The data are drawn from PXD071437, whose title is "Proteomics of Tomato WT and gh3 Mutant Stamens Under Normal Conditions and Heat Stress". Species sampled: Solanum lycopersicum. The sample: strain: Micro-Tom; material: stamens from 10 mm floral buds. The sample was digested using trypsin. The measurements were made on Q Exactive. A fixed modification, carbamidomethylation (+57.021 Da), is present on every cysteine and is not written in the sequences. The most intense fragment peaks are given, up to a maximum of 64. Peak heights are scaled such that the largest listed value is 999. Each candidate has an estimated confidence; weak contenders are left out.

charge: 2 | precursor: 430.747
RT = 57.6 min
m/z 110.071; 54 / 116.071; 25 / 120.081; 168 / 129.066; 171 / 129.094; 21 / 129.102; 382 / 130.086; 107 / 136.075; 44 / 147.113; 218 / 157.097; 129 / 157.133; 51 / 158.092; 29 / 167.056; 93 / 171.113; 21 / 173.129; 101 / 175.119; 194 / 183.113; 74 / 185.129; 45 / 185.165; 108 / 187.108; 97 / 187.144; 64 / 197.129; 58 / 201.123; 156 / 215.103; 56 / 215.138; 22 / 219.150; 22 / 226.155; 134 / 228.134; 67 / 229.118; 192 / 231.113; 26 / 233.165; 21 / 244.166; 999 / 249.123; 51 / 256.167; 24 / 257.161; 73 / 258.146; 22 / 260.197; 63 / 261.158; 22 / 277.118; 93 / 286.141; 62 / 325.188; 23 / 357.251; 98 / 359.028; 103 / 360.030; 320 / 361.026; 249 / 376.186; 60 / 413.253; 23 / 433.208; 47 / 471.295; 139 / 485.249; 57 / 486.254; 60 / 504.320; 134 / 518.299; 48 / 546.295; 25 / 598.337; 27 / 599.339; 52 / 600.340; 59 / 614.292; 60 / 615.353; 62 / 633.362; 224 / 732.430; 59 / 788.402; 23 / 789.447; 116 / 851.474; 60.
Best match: AGVEFLPK
Assignment confidence: very strong
Molecular formula: C41H65N9O11
Calculated monoisotopic mass: 859.4804 Da
Backbone bonds with an ion: 7 of 7
Species: Solanum lycopersicum
Neutral mass: 859.479 Da
Order taken from the database: none
Marked peaks:
120.081 → imm(F)
129.066 → b2
129.102 → y1-H2O
130.086 → y1-NH3
147.113 → y1
226.155 → y2-H2O
228.134 → b3
244.166 → y2
286.141 → GVE internal
357.251 → y3
376.186 → VEF internal
433.208 → GVEF internal
504.320 → y4
615.353 → y5-H2O
633.362 → y5
732.430 → y6
789.447 → y7